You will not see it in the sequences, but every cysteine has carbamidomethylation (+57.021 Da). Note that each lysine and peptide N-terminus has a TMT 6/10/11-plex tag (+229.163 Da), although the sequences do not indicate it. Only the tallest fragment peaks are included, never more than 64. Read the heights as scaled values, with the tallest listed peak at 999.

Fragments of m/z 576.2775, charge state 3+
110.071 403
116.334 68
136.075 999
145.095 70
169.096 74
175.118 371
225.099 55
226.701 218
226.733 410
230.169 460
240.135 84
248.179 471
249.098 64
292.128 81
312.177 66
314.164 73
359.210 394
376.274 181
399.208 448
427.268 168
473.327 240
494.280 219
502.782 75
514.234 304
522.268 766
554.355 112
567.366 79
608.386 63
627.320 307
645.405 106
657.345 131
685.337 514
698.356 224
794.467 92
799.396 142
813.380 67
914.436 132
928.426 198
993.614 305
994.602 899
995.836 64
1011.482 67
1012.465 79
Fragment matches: [(110.071, "immonium H"), (136.075, "immonium Y"), (175.118, "y1"), (225.099, "internal-SH"), (230.169, "tag ion"), (292.128, "internal-YQ"), (312.177, "y2"), (314.164, "y5++"), (359.210, "b1"), (399.208, "y3"), (494.280, "a2"), (514.234, "y4"), (522.268, "b2"), (627.320, "y5"), (657.345, "a3"), (685.337, "b3"), (698.356, "y6"), (799.396, "y7"), (813.380, "b4"), (914.436, "y8"), (928.426, "b5"), (1011.482, "b6-H2O"), (1012.465, "b6-NH3")]
Top hit: EYYQDTALDSHR, 0.99
Modifications: only the fixed ones
Molecular formula: C72[13C]4H112N19[15N]O26
Mass error: -3.2 ppm
Bond coverage: 11 of 11
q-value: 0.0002
Neutral mass: 1725.811 Da

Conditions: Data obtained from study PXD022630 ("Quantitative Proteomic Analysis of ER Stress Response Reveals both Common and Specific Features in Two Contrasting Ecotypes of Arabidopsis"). organism=Arabidopsis thaliana. Whole 9-day-old seedlings treated 12 h with 5 µg/mL tunicamycin or untreated; urea lysis, TCA precipitation, trypsin digestion, TMT labelling, high-pH reverse-phase fractionation, nanoLC-MS/MS on Q Exactive Plus. Sample conditions: material: whole seedlings. Peptides were produced with trypsin as the protease. Method used for fragmentation: HCD.